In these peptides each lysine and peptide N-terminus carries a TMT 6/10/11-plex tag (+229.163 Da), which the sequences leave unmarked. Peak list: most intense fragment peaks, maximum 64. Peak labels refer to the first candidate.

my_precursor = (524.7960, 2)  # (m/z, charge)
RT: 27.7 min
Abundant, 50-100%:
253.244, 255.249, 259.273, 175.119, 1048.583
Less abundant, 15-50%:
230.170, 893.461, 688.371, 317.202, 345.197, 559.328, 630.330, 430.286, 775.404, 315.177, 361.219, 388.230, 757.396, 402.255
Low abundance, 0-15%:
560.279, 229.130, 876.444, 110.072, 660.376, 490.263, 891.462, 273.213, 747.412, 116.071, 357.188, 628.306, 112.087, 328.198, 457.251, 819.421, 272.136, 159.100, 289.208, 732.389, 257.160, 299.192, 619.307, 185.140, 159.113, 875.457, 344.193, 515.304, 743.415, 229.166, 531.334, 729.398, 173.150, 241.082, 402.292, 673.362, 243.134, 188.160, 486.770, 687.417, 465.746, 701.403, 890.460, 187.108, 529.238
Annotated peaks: 175.119 = y1+; 361.219 = y3+; 490.263 = y4+; 619.307 = y5+; 732.389 = y6+; 317.202 = b1+; 430.286 = b2+; 559.328 = b3+; 688.371 = b4+; 775.404 = b5+; 257.160 = y2-NH3+; 344.193 = y3-NH3+; 757.396 = b5-H2O+; 289.208 = a1+; 402.292 = a2+; 531.334 = a3+; 660.376 = a4+; 747.412 = a5+; 1048.583 = precursor+; 112.087 = imm(R-NH3); 230.170 = tag ion
Sequence: SIEESVR
Probability: 99%
Runners-up: none close
Modifications: only the fixed ones; Molecular formula: C41[13C]4H78N11[15N]O16; Monoisotopic mass: 1047.5763 Da; Precursor error: +1.1 ppm; Organism: Pisum sativum; Measured neutral mass: 1047.577 Da; Order taken from the database: none

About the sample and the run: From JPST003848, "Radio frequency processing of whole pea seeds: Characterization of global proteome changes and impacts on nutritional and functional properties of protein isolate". This sample is of Lathyrus oleraceus subsp. oleraceus origin. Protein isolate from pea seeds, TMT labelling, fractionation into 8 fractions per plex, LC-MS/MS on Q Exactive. The sample: material: seed protein isolate. Digestion of the proteins employed trypsin. Source instrument: Q Exactive.